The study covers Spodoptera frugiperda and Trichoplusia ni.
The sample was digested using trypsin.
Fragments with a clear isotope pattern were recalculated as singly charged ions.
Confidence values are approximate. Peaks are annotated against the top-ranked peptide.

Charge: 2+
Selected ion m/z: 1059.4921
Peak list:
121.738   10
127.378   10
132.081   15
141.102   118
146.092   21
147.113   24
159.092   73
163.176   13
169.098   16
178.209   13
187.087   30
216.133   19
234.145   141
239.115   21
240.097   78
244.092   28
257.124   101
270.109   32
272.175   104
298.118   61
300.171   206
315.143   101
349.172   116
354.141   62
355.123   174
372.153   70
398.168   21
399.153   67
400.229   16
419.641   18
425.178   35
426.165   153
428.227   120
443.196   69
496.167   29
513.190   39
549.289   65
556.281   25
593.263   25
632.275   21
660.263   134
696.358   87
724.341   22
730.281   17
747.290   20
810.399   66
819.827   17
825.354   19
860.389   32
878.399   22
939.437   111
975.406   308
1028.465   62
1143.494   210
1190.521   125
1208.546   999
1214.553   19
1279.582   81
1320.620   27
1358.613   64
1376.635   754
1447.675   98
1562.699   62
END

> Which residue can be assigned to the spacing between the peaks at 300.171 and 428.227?
The residue mass of glutamine (Q) is 128.059, which matches the gap of 128.056.

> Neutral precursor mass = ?
With 1.00728 as the proton mass, (m/z − 1.00728) × 2 = 2116.970 Da.

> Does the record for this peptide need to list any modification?
Yes, it bears deamidation on N17.

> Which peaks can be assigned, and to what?
147.113 y1 +K, 234.145 y2 +S, 349.172 y3 +N[Deamidated], 549.289 y5 +SL, 696.358 y6 +F, 810.399 y7 +N, 939.437 y8 +E, 1208.546 y11 +PGD, 1279.582 y12 +A, 1376.635 y13 +P, 1447.675 y14 +A, 724.341 y14^2, 1562.699 y15 +D, 300.171 b2 +LW, 428.227 b3 +Q, 216.133 y2-H2O, 1358.613 y13-H2O, 272.175 a2, 141.102 internal AP-CO, 169.098 internal AP, 244.092 internal QD, 257.124 internal QQ, 270.109 internal PGD, 315.143 internal WQ, 372.153 internal QQD, 399.153 internal PGDE, 660.263 internal PGDENF, 159.092 imm(W)

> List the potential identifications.
1) LWQQDAPAPGDENFSLN[Deamidated]SK, probability 0.99

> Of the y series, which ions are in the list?
y1, y2, y3, y5, y6, y7, y8, y11, y12, y13, y14 and y15.